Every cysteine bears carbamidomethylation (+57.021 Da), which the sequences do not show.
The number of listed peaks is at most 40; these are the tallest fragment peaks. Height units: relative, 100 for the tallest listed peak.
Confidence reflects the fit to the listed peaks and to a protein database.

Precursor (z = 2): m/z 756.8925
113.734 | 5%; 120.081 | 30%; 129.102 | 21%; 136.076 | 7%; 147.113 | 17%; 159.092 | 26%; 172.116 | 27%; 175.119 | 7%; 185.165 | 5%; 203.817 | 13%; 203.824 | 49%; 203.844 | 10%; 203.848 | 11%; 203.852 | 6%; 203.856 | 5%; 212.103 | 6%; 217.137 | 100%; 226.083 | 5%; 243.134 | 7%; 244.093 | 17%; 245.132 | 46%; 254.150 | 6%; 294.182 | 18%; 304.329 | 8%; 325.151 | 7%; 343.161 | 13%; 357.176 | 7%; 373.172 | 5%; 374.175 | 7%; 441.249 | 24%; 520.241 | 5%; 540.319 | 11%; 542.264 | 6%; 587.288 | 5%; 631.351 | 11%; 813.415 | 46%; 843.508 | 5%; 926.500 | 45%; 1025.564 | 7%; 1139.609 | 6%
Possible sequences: {"MLENVLGTDVFFK": "firm, 99%"}
Elemental formula: C70H109N15O20S
Precursor mass error: +0.7 ppm
Explained intensity: 67%
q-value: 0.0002
Explained peaks: 147.113: y1 | 294.182: y2 | 441.249: y3 | 540.319: y4 | 813.415: y7 | 926.500: y8 | 1025.564: y9 | 1139.609: y10 | 245.132: b2 | 374.175: b3 | 587.288: b5 | 129.102: y1-H2O | 217.137: a2 | 226.083: int EN-H2O | 243.134: int LE | 244.093: int EN | 325.151: int ENV-H2O | 343.161: int ENV | 357.176: int LEN | 373.172: int GTDV | 120.081: F immonium

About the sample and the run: For digestion, trypsin was used. Acquired on Q Exactive.